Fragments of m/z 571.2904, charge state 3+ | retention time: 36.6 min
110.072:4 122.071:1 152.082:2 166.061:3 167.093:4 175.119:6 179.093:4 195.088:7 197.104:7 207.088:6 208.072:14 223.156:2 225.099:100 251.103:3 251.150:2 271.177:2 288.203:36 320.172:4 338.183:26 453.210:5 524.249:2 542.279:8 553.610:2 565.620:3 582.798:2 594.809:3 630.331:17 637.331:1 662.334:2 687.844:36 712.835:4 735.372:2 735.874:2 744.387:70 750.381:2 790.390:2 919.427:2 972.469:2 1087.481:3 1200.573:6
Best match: SHIDALREQNMELR
Match probability: 99%
Lower-ranked matches: nothing close
Modified residues: none
Bond coverage: 12 of 13
From protein: T-complex protein 10A homolog 1 (TCP10L, Q8TDR4)
Species: Homo sapiens
Residues whose order the peaks leave open: M11-E12
Assigned peaks:
y1: 175.119
y2: 288.203
y5: 662.334
y6: 790.390
y7: 919.427
y9(2+): 594.809
y10(2+): 630.331
y11(2+): 687.844
y12(2+): 744.387
y13(3+): 542.279
b2: 225.099
b3: 338.183
b4: 453.210
b5: 524.249
b6: 637.331
b10(2+): 582.798
b12(2+): 712.835
y2-17: 271.177
y12-17(2+): 735.874
b2-18: 207.088
b3-18: 320.172
a2: 197.104
p-17(3+): 565.620
int HI-28: 223.156
int HI: 251.150
imm H: 110.072

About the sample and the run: Biological source: Homo sapiens. Protein cleavage by trypsin. Fragmentation | HCD.